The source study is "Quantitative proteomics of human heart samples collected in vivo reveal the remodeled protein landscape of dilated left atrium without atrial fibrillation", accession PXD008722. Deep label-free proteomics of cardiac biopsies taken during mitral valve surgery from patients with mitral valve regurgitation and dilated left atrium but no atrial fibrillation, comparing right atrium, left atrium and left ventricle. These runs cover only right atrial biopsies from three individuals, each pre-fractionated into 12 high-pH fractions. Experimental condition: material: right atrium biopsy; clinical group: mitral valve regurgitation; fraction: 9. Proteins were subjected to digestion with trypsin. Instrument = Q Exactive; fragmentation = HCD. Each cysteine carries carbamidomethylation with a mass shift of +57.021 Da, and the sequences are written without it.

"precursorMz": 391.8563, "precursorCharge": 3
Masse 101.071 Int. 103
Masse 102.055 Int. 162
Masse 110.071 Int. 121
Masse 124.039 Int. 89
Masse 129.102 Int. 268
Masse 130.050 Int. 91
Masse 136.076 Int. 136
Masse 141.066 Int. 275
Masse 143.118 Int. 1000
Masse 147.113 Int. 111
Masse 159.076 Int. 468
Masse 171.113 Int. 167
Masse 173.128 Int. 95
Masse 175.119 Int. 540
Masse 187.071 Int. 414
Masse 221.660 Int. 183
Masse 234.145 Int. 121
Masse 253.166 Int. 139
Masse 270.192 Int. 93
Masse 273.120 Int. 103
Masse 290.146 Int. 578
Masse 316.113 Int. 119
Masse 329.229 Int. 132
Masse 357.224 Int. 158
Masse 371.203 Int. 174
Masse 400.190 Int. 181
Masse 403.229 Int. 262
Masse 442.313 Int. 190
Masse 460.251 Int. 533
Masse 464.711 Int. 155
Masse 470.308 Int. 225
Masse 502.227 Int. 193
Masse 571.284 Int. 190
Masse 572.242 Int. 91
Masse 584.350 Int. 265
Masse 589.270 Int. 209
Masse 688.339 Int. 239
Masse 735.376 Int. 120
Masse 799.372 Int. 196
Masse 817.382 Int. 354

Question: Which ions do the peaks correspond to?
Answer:
147.113  y1 +K
234.145  y2 +S
371.203  y3 +H
589.270  y4 +W[+31.9898]
688.339  y5 +V
817.382  y6 +E
502.227  y8 2+ +GE
171.113  b2 +AV
129.102  y1-H2O
572.242  y4-NH3
799.372  y6-H2O
400.190  y6-H2O 2+
464.711  y7-H2O 2+
143.118  a2
316.113  internal GEE
102.055  imm E
110.071  imm H

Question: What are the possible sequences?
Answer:
  AVGEEVW[+31.9898]HSK (90%)

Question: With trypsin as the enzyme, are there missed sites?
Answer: No, none.

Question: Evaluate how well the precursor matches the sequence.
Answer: A theoretical m/z of 391.8560 puts the error at +0.7 ppm.

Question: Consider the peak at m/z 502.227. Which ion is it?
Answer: The ion observed at m/z 502.227 is y8 2+. It represents the last 8 residues (GEEVWHSK), charge 2+.

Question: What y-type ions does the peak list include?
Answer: y1, y2, y3, y4, y5, y6 and y8.